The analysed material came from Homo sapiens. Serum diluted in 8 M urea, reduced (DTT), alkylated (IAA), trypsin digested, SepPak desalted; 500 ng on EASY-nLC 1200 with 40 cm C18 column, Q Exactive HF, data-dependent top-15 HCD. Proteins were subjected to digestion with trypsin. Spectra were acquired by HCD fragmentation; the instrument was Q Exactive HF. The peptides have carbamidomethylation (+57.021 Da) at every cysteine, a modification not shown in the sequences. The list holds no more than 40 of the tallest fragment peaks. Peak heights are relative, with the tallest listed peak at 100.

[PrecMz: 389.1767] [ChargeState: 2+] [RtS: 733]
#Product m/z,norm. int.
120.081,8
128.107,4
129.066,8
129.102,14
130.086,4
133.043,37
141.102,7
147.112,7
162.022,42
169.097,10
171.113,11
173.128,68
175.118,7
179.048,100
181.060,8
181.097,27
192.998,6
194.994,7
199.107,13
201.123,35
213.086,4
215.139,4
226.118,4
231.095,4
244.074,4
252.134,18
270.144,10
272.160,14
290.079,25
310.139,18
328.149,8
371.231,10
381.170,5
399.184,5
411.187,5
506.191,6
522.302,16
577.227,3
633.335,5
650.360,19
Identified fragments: y1 179.048; y4 506.191; y5 577.227; b2 201.123; b3 272.160; y2-H2O 290.079; a2 173.128; internal AP-CO 141.102; internal AP 169.097; internal VA 171.113; internal PT-H2O 181.097; internal PT 199.107; internal APT-H2O 252.134; internal APT 270.144; internal PTE-H2O 310.139; internal PTE 328.149; internal APTE 399.184; imm(C(cam)) 133.043
Peptide matches:
#1 TVAPTEC	85%
Modifications: only the fixed ones | Monoisotopic mass: 776.3375 Da | Precursor error: +1.8 ppm | Share of listed intensity explained: 68% | Measured neutral mass: 776.339 Da